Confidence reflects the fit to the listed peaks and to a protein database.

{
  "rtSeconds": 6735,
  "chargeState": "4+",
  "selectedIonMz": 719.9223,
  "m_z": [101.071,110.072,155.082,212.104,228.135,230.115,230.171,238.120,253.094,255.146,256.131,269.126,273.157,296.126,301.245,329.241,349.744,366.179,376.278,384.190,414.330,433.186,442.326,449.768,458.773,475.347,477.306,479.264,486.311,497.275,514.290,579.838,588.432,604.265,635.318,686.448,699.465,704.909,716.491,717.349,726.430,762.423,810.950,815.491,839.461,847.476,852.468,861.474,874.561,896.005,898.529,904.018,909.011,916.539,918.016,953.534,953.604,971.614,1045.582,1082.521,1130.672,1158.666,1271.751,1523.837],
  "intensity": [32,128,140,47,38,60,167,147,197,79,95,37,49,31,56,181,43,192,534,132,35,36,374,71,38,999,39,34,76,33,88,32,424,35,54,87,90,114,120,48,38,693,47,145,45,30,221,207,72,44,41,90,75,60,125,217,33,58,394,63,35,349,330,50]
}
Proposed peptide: [TMT6plex]-VIPFETEIIHDPTLAPGTQIVK[TMT6plex] (confident, 99%)
PTMs: a TMT 6/10/11-plex tag on the N-terminus and a TMT 6/10/11-plex tag on K22
Elemental formula: C128[13C]8H220N28[15N]2O37
Share of listed intensity explained: 90%
Backbone bonds with an ion: 19 of 21
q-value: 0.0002
Protein: VanW family protein (Dhaf_4437, B8FVP0)
Residues: 380-401
Organism: Desulfitobacterium hafniense
Precursor neutral mass: 2875.660 Da
Identified fragments:
mz,ion
475.35,y2
762.42,b11²⁺
376.28,y1
588.43,y3
1045.58,b7
442.33,b2
1158.67,b8
1271.75,b9
852.47,b13-H2O²⁺
953.53,b15²⁺
861.47,b13²⁺
253.09,internal-HD
366.18,internal-IHD
329.24,b1
230.17,intact tag
238.12,internal-PGT-H2O
815.49,b5
155.08,internal-PG
384.19,internal-PGTQ
110.07,imm. H
918.02,b14²⁺
716.49,y4
704.91,b10²⁺
256.13,internal-PGT
699.47,y4-NH3
686.45,b4
486.31,y7²⁺
909.01,b14-H2O²⁺
874.56,y6
230.12,internal-TQ
916.54,b6
971.61,y7
301.25,a1
1523.84,b11
717.35,internal-PFETEI
810.95,b12²⁺
212.10,internal-TQ-H2O
898.53,b6-H2O
477.31,y7-H2O²⁺
1130.67,a8
414.33,a2
604.27,internal-PFETE
479.26,internal-IIHD
497.28,internal-PGTQI
953.60,y7-H2O
101.07,imm. Q

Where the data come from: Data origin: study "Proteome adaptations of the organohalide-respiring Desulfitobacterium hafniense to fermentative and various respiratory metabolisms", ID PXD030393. The sample analysed here came from Desulfitobacterium hafniense DCB-2. For digestion, trypsin was used. Fragmentation was carried out by HCD, with Orbitrap Fusion Lumos as the instrument.